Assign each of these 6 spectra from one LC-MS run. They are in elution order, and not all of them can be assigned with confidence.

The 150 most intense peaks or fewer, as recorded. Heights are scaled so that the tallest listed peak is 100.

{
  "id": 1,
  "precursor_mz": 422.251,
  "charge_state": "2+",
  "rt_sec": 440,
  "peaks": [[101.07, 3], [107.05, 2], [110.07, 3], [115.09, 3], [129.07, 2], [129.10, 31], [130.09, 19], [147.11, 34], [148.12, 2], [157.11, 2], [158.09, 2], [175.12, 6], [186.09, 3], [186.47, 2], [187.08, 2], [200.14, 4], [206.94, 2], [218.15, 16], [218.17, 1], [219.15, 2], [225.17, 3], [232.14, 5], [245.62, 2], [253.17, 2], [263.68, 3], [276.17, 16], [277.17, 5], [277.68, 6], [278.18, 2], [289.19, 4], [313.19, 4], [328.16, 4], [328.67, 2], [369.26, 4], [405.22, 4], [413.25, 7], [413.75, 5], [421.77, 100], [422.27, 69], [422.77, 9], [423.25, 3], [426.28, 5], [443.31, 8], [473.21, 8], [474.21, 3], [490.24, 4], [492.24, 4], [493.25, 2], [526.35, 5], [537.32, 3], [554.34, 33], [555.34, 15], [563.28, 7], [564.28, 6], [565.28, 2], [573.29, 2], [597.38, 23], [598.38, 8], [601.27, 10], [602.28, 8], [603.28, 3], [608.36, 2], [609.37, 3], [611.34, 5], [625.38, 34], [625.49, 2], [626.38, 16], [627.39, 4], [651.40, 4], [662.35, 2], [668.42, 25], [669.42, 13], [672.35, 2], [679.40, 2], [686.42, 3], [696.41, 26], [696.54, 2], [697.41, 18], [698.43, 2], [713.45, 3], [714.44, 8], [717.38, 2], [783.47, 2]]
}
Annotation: -
Matches: unidentified

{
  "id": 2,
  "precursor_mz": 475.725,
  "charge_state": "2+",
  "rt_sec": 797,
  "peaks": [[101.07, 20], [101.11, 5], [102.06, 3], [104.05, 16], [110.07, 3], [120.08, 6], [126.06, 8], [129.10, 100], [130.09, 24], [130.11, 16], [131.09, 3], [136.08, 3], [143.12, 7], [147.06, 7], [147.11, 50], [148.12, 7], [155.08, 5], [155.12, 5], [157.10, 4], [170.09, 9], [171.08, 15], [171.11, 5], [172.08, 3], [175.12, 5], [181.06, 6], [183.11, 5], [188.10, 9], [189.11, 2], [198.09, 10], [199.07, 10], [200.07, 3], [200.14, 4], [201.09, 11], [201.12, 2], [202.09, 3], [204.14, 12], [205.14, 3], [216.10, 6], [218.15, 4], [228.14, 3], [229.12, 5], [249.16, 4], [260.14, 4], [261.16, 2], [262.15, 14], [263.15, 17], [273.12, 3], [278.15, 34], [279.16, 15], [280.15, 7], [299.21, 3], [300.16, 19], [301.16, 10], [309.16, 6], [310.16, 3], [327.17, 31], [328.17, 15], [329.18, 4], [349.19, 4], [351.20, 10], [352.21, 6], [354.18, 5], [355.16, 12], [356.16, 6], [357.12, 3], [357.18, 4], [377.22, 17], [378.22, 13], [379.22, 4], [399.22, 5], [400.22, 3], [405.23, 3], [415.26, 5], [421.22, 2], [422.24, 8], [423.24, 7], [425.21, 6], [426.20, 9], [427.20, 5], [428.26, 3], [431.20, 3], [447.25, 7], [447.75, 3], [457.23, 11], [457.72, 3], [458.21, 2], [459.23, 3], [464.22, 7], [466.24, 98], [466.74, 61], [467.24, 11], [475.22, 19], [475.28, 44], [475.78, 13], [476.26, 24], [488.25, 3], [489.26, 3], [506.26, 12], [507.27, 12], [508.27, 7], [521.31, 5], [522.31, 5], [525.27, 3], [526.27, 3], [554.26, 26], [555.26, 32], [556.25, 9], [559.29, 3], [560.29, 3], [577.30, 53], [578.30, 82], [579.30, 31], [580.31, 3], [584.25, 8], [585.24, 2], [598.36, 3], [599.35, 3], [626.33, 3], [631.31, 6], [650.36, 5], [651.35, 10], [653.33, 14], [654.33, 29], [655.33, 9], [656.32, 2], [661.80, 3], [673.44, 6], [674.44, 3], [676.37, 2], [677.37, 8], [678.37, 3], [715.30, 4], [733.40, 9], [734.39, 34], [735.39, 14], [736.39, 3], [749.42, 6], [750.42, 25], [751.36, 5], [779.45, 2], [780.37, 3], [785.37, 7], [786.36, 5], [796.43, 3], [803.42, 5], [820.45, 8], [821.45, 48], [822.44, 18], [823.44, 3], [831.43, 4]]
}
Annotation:
147.11 → y1+
278.15 → y2+
349.19 → y3+
300.16 → b2+
357.18 → b3+
129.10 → y1-H2O+
130.09 → y1-NH3+
260.14 → y2-H2O+
584.25 → b6-H2O+
585.24 → b6-NH3+
143.12 → a1+
329.18 → a3+
101.11 → imm(K)
102.06 → imm(E)
104.05 → imm(M)
130.11 → y1-H2O+ isotope
131.09 → y1-NH3+ isotope
148.12 → y1+ isotope
279.16 → y2+ isotope
Matches:
#1 K(+42.01)EGGMGAMK (low, 55%)
Probable co-eluting peptide: QSGVAEVMK, charge 2, m/z 474.75; its peaks: b2+ 216.10, b3+ 273.12, y3+ 377.22, y4+ 506.26, y5+ 577.30, y6+ 676.37, y7+ 733.40

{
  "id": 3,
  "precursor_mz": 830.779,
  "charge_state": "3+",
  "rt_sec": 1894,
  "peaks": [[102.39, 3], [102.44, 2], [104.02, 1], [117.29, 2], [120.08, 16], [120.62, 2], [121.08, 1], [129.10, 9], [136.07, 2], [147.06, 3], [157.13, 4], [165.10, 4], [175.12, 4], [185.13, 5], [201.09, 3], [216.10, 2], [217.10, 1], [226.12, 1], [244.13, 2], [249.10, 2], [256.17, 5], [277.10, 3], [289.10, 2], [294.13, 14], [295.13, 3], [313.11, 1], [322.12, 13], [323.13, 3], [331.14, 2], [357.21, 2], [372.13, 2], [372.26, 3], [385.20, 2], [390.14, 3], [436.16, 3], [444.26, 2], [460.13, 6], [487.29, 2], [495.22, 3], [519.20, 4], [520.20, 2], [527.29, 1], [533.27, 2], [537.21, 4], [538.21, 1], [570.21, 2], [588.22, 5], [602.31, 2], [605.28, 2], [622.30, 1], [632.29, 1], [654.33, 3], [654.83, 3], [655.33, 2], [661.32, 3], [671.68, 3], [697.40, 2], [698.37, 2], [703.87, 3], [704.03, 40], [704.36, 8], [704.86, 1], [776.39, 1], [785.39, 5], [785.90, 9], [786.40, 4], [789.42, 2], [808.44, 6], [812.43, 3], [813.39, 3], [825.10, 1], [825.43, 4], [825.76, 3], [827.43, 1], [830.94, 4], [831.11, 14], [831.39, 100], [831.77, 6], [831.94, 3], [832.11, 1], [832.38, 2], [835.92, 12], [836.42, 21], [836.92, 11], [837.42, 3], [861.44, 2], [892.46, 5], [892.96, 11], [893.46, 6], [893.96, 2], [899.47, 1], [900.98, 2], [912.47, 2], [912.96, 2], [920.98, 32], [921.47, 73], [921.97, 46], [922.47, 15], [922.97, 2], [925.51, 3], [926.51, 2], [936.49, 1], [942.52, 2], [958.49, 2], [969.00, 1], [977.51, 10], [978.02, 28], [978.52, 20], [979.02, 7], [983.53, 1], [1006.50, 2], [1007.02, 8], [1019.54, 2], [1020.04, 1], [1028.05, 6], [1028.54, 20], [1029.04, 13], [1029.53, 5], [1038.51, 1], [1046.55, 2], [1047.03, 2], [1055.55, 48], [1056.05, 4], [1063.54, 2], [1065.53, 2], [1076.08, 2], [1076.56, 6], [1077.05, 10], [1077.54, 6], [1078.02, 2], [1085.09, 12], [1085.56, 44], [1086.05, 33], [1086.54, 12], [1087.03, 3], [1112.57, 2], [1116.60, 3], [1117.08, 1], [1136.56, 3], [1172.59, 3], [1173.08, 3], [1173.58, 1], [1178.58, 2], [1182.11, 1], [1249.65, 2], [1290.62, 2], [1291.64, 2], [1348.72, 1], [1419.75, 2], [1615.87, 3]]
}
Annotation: -
Matches: unassigned
Some peaks fit a peptide that may have been co-isolated: KMFEDNKLLGNFKLDGISPAPR, charge 3, m/z 830.78; its peaks: y1+ 175.12, y5+ 527.29, y7+ 697.40, y8+ 812.43, y9+ 925.51, b8+ 1006.50

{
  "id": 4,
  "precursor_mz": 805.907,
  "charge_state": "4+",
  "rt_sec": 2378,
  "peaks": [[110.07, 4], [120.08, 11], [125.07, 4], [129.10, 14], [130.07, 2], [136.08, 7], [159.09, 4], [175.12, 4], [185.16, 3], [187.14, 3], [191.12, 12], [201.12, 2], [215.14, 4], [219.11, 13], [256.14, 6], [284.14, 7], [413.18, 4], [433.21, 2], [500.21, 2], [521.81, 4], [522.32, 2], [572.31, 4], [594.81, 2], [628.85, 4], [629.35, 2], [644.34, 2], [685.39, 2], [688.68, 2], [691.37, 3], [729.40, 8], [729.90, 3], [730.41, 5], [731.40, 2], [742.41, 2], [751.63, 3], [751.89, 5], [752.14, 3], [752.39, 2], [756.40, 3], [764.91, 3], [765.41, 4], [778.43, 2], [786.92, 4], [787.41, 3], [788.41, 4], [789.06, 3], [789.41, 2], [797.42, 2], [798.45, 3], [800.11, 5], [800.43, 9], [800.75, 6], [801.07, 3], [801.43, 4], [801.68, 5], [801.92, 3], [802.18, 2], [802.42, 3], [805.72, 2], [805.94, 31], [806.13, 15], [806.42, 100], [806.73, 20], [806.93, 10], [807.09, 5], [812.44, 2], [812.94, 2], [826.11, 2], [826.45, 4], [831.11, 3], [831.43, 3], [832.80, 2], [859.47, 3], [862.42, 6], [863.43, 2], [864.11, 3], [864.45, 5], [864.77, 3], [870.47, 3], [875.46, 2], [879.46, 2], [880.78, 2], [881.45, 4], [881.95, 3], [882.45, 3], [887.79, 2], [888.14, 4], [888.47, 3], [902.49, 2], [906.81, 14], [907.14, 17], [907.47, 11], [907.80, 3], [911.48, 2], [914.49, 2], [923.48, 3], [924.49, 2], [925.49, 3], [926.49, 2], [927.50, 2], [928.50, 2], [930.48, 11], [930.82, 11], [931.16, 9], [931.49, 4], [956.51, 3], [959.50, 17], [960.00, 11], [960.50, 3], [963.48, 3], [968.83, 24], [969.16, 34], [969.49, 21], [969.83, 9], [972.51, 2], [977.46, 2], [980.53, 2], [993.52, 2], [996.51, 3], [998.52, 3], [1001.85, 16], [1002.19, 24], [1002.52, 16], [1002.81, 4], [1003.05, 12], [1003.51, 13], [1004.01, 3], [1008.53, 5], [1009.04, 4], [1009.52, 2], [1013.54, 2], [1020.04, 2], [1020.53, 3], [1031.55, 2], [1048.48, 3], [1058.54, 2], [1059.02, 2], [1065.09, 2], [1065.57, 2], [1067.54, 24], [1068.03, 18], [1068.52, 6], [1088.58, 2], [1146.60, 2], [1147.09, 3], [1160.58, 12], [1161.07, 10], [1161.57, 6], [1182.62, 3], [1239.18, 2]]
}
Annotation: -
Matches: unidentified

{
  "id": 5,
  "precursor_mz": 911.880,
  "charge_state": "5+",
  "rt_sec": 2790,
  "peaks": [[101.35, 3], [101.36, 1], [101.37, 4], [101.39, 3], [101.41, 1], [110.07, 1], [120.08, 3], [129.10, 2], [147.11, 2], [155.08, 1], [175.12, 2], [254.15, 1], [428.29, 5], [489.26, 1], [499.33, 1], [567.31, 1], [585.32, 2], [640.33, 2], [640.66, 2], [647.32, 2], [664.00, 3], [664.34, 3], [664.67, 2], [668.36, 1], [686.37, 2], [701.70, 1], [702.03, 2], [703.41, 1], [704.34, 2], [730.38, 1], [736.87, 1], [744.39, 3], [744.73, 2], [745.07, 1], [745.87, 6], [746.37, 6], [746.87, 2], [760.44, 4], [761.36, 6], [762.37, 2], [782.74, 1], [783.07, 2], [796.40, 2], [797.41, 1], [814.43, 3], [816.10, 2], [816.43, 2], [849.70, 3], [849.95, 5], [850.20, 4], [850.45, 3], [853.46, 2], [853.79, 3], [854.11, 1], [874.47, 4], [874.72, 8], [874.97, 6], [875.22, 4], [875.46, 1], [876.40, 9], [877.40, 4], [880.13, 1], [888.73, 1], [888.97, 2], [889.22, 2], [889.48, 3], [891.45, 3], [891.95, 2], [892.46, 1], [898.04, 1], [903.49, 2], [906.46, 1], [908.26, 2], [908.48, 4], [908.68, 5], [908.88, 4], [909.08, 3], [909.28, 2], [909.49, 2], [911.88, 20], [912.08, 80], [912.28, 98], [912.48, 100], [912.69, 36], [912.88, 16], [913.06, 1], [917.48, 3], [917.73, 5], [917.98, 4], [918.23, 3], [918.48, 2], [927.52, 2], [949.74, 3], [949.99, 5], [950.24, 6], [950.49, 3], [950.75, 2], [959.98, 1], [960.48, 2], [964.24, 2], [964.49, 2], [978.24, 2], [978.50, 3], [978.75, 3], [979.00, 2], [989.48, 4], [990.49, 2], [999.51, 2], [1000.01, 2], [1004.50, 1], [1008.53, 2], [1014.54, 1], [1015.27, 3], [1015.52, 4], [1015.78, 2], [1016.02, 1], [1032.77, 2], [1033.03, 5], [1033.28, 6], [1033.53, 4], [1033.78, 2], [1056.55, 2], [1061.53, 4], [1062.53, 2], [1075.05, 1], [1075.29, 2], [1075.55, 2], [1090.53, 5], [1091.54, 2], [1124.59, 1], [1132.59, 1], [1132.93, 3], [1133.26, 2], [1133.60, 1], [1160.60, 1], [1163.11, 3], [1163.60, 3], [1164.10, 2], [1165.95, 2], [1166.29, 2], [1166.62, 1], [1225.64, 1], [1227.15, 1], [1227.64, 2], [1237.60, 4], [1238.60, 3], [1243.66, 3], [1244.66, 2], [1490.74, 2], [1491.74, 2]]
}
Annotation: -
Matches: unassigned

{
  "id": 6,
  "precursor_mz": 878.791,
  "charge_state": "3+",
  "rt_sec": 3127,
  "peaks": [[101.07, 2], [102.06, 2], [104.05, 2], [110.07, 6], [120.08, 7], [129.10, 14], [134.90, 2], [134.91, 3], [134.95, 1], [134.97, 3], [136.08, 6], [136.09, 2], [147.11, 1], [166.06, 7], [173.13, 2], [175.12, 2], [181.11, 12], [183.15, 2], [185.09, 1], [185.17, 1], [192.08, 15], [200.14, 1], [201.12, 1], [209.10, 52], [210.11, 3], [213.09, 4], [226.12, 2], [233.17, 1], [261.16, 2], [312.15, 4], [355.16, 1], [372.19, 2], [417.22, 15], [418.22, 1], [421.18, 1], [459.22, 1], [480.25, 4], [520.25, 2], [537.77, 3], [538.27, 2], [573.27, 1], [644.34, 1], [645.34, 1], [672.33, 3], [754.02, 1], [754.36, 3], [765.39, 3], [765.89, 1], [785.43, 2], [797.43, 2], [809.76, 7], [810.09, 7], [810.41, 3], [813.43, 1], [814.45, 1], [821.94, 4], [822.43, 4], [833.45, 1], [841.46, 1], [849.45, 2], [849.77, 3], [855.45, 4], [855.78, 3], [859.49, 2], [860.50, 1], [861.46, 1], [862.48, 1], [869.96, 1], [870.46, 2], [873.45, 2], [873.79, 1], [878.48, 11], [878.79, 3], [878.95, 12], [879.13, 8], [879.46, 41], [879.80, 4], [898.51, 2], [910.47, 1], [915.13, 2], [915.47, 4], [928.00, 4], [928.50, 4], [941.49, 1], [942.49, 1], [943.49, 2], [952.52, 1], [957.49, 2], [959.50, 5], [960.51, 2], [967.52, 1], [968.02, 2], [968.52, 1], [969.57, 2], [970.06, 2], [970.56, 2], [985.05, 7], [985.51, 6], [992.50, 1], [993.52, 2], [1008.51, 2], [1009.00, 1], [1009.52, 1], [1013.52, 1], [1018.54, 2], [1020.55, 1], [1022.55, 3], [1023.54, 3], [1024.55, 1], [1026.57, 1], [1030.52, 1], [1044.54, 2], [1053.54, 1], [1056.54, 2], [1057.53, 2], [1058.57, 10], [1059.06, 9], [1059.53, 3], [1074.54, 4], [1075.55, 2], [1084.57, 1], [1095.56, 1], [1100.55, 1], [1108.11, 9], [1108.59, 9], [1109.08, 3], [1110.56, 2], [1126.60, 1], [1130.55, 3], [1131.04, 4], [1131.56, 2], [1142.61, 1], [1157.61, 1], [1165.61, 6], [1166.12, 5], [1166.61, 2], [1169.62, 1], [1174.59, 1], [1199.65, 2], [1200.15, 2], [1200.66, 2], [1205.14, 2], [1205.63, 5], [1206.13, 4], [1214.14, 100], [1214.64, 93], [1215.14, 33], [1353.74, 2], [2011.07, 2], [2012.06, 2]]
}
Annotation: -
Matches: no peptide assigned

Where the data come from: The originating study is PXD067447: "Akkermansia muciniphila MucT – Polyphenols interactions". Sample organism: Akkermansia muciniphila ATCC BAA-835. Sample conditions: strain: MucT (ATCC BAA-835); material: cells; medium: basal medium; treatment: vehicle control; time: 21 h. Proteolysis: trypsin. Peptides were fragmented with HCD and the spectra were recorded on Orbitrap Exploris 480.